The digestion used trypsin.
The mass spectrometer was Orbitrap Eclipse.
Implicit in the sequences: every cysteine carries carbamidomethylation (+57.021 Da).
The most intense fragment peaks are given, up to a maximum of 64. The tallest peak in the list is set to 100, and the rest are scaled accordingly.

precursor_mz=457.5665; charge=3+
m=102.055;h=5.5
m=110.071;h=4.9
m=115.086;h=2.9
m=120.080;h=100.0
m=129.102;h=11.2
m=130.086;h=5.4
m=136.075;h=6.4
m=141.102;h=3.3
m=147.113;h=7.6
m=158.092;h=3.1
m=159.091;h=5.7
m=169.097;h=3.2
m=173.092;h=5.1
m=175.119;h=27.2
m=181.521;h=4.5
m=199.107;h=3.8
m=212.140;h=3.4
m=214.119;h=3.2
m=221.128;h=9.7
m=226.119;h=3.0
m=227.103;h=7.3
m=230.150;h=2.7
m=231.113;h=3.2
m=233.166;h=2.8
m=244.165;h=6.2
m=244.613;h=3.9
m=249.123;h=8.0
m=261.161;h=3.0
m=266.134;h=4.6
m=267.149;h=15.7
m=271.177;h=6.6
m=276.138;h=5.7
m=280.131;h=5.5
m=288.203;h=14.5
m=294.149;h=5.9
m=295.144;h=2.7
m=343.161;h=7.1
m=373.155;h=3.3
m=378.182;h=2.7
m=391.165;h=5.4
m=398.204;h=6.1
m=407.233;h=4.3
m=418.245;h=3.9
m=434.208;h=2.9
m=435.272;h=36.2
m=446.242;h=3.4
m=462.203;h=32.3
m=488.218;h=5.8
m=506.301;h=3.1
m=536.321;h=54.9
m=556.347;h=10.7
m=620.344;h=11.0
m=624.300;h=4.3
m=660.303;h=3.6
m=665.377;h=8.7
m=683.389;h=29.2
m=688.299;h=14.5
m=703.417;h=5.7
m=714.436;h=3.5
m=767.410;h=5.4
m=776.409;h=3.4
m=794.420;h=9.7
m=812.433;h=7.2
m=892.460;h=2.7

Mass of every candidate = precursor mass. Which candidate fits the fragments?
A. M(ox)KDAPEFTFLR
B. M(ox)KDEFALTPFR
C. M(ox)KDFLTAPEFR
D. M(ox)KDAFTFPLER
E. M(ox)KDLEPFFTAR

A

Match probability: 99%
Identified fragments:
102.055 imm E
120.080 imm F
141.102 AP-CO internal
158.092 y1-NH3
169.097 AP internal
175.119 y1
199.107 PE-CO internal
212.140 b2-CH4SO
221.128 FT-CO internal
227.103 PE internal
231.113 FT-H2O internal
233.166 FL-CO internal
249.123 FT internal
261.161 FL internal
271.177 y2-NH3
276.138 b2
280.131 b5++
288.203 y2
373.155 b3-H2O
391.165 b3
398.204 y6-NH3++
418.245 y3-NH3
434.208 a4
435.272 y3
446.242 y7-H2O++
462.203 b4
536.321 y4
624.300 b6-CH4SO
660.303 a6
665.377 y5-H2O
683.389 y5
688.299 b6
794.420 y6-H2O
812.433 y6
892.460 y7-NH3